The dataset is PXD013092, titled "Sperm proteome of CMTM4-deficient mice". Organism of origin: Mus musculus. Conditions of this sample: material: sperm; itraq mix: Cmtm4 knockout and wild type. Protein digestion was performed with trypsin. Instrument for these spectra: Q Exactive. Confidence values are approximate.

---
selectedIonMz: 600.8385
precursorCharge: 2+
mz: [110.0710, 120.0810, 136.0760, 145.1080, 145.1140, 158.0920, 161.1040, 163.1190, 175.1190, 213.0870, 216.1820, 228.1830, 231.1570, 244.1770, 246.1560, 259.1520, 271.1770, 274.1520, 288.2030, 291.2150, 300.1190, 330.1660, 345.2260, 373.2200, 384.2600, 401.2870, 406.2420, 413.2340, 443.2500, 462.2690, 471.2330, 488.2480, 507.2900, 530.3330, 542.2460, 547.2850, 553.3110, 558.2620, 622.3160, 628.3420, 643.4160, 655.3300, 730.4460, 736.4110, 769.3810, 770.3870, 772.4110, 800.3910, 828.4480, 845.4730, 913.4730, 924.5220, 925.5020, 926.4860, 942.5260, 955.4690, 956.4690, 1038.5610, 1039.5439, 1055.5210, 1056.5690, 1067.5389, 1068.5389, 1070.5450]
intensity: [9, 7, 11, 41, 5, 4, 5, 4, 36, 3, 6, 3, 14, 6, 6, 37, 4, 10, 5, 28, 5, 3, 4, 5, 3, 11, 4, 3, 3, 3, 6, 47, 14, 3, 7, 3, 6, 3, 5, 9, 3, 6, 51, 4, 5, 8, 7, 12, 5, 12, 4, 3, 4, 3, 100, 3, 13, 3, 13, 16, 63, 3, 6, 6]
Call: (+144.10)-NPDSLELIR
Probability correct: 0.99
Not ruled out: nothing close
Molecular formula: C49[13C]3H89N14[15N]O17 | Calculated mass: 1199.6632 Da | Precursor mass error: -0.6 ppm | Intensity explained: 52% | Cleavages seen: 8 of 8 | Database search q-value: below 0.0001 | Observed mass: 1199.662 Da
Matched peaks: y1 (175.1190); y2 (288.2030); y3 (401.2870); y4 (530.3330); y5 (643.4160); y6 (730.4460); y7 (845.4730); y8 (942.5260); b1 (259.1520); b3 (471.2330); b4 (558.2620); b6 (800.3910); b7 (913.4730); y1-NH3 (158.0920); y2-NH3 (271.1770); y3-NH3 (384.2600); y7-NH3 (828.4480); y8-H2O (924.5220); y8-NH3 (925.5020); a1 (231.1570); int(PD) (213.0870); int(PDS) (300.1190); int(SLE) (330.1660); int(SLEL) (443.2500); int(PDSLE) (542.2460); int(PDSLEL) (655.3300); cleaved tag (145.1080)